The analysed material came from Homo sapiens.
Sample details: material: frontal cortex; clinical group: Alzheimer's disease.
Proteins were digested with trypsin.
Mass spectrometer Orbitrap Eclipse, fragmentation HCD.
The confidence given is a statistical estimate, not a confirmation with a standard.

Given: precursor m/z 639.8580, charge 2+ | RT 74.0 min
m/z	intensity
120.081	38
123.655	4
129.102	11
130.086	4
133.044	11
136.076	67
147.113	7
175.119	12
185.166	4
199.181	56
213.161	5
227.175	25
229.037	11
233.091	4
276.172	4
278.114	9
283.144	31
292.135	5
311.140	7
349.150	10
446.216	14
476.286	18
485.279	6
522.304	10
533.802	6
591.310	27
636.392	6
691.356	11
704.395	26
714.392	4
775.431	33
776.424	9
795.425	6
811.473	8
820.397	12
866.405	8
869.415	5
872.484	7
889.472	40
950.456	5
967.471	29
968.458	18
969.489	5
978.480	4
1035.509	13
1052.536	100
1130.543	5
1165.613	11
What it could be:
1) IIYNAIDSLTR (confidence 0.99)
Modified residues: none
Chemical formula: C57H95N15O18
Monoisotopic mass: 1277.6980 Da
Intensity explained: 58%
Cleavages seen: 8 of 10
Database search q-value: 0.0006
Organism: Homo sapiens
Neutral mass: 1277.701 Da
Peptide ends: one end was not made by the enzyme
Order not fixed by the main ion series: S8-T10
Fragment ions: 136.076 -> immonium Y, 175.119 -> y1, 199.181 -> a2, 227.175 -> b2, 278.114 -> int(YN), 349.150 -> int(YNA), 476.286 -> y4, 591.310 -> y5, 704.395 -> y6, 775.431 -> y7, 889.472 -> y8, 1035.509 -> y9-NH3, 1052.536 -> y9, 1165.613 -> y10